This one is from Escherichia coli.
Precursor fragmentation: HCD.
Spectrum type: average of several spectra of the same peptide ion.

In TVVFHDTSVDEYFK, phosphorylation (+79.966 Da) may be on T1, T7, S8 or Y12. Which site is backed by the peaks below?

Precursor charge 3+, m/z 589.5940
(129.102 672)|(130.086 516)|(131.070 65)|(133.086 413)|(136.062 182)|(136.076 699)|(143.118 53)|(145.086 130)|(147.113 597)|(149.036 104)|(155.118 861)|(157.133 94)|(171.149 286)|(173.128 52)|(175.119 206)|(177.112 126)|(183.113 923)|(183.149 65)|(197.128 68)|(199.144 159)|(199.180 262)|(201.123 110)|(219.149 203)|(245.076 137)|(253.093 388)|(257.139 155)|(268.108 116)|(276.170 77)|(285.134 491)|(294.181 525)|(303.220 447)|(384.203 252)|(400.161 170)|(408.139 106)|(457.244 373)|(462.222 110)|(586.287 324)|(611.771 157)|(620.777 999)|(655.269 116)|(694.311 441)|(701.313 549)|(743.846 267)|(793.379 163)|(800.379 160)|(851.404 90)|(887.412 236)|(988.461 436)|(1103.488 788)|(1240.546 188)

Placement on T1 fits y10++ at 620.777, y11++ at 694.311 and y9 at 1103.488; placement on T7 does not. The modification must be on T1, not on S8, to fit y10++ at 620.777, y11++ at 694.311 and y9 at 1103.488. Ion(s) y10++ at 620.777, y5 at 701.313 and y9 at 1103.488: match for T1, no match for Y12. The site turns out to be T1: T(ph)VVFHDTSVDEYFK.

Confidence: almost certain, 99%
Marked peaks:
620.78	y10++
183.11	b2-H3PO4
1103.49	y9
136.08	immonium Y
129.10	y1-H2O
147.11	y1
701.31	y5
294.18	y2
130.09	y1-NH3
285.13	y4-NH3++
694.31	y11++
988.46	y8
253.09	a2
457.24	y3
586.29	y4
171.15	VV-CO internal
743.85	y12++
384.20	VFH internal
887.41	y7
1240.55	y10
400.16	FHD internal
793.38	y13++
800.38	y6
199.14	VV internal
611.77	y10-H2O++
245.08	DE internal
408.14	DEY internal
276.17	y2-H2O